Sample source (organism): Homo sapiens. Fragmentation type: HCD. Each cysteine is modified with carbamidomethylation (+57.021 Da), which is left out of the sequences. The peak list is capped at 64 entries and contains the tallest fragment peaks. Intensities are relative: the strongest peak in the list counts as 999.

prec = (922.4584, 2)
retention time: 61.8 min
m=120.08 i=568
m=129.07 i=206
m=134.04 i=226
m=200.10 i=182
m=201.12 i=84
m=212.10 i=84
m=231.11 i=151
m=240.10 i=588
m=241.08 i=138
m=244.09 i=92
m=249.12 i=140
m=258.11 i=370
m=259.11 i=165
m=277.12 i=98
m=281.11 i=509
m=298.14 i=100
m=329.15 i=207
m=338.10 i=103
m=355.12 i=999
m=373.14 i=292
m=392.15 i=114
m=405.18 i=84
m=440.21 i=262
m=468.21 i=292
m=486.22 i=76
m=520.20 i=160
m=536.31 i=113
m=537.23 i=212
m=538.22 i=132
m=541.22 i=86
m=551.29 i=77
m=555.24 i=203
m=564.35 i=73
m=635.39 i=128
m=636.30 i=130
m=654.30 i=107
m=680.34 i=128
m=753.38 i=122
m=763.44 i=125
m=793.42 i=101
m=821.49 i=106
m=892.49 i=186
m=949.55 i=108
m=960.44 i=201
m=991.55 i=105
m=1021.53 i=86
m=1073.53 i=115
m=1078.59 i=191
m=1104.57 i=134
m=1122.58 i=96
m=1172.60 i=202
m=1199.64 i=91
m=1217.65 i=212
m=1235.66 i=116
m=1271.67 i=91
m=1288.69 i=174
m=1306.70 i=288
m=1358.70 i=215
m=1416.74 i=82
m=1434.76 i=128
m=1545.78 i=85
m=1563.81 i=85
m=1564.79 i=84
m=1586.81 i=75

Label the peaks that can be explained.
mz,ion
134.04,y1 +D
281.11,y2 +F
538.22,y4 +QE
960.44,y8
1073.53,y9 +I
1172.60,y10 +V
1271.67,y11 +V
1358.70,y12 +S
1586.81,y14 +DL
258.11,b2 +EQ
373.14,b3 +D
486.22,b4 +L
1021.53,b9
1122.58,b10 +T
1235.66,b11 +L
1306.70,b12 +A
1434.76,b13 +Q
1563.81,b14 +E
392.15,y3-18
520.20,y4-18
240.10,b2-18
241.08,b2-17
355.12,b3-18
468.21,b4-18
555.24,b5-18
654.30,b6-18
753.38,b7-18
1104.57,b10-18
1217.65,b11-18
1288.69,b12-18
1416.74,b13-18
1545.78,b14-18
200.10,AQ internal
201.12,LS internal
244.09,QD internal
249.12,EF-28 internal
259.11,EF-18 internal
277.12,EF internal
329.15,AQE internal
405.18,QEF internal
120.08,imm. F

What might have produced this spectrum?
EQDLSVVIHTLAQEFD, 99%

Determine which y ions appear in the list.
y1, y2, y4, y8, y9, y10, y11, y12 and y14.